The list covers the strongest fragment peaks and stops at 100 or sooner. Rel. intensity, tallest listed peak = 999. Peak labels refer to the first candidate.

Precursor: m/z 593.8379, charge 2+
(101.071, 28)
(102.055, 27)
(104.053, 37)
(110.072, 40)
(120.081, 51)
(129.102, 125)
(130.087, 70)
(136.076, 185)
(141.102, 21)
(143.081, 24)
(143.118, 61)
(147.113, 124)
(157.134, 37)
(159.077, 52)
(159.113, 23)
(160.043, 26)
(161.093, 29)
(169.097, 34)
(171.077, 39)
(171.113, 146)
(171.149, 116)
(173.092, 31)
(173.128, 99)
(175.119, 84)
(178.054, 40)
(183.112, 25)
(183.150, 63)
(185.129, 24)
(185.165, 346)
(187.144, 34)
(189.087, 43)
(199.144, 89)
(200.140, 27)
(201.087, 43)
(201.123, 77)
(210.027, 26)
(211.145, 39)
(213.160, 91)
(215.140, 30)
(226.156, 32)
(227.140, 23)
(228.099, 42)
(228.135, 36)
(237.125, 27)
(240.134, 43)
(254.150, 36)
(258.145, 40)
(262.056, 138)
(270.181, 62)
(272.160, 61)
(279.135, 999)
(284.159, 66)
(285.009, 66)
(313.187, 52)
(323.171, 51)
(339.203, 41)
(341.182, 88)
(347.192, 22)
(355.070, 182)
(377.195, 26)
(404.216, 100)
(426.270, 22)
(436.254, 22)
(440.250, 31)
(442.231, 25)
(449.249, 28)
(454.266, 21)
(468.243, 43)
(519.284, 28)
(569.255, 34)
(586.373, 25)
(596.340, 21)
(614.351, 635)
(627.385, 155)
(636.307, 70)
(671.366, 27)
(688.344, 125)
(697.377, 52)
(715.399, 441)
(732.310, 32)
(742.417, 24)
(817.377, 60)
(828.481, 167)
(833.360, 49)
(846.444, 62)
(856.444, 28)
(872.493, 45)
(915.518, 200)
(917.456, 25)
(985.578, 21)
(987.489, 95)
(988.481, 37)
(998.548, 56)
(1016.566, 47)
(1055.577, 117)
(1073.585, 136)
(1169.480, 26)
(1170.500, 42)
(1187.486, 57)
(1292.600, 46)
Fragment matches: 147.113 (y1 +K) | 347.192 (y3 +AE) | 404.216 (y4 +G) | 614.351 (y6 +PL) | 715.399 (y7 +T) | 828.481 (y8 +L) | 915.518 (y9 +S) | 1016.566 (y10 +T) | 1073.585 (y11 +G) | 171.113 (b2 +LG) | 272.160 (b3 +T) | 129.102 (y1-H2O) | 130.087 (y1-NH3) | 258.145 (y2-H2O) | 596.340 (y6-H2O) | 998.548 (y10-H2O) | 1055.577 (y11-H2O) | 254.150 (b3-H2O) | 341.182 (b4-H2O) | 454.266 (b5-H2O) | 143.118 (a2) | 339.203 (int. PLGA) | 468.243 (int. PLGAE) | 102.055 (immonium E)
First choice: LGTSLTPLGAEK
Confidence: 0.99
Mods: none | Formula: C52H91N13O18 | Error: +0.6 ppm | Observed mass: 1185.661 Da | Residues the ladder does not order: P7-L8, A10-E11

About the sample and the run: Cleaved with trypsin. Fragment m/z values are singly charged equivalents where a charge could be assigned, and as recorded otherwise.